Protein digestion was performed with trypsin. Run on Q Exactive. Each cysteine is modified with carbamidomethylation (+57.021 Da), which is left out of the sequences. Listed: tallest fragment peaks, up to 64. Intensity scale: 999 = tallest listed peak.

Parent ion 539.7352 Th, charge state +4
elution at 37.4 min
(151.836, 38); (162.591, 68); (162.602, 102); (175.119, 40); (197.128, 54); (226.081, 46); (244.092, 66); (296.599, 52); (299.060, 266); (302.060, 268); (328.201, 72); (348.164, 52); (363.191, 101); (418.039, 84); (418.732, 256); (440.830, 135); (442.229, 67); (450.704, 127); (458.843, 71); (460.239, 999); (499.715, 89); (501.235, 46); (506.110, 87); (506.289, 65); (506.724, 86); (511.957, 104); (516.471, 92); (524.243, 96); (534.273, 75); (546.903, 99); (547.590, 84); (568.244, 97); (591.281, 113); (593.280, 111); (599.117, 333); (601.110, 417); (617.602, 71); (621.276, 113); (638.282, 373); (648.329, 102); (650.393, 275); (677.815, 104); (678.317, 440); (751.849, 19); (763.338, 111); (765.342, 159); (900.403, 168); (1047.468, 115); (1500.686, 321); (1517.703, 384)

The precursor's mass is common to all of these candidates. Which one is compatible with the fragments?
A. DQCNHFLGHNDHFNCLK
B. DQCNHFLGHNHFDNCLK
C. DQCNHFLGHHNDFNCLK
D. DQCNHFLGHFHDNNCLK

D = DQCNHFLGHFHDNNCLK. Looking at matched b and y ions, we get 8 for A, 8 for B, 8 for C and 11 for D.

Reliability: near certain
Peak annotations: 534.273 y4; 763.338 y6; 900.403 y7; 450.704 y7++; 1047.468 y8; 524.243 y8++; 621.276 y10++; 677.815 y11++; 501.235 y12+++; 638.282 y15+++; 244.092 b2; 226.081 b2-H2O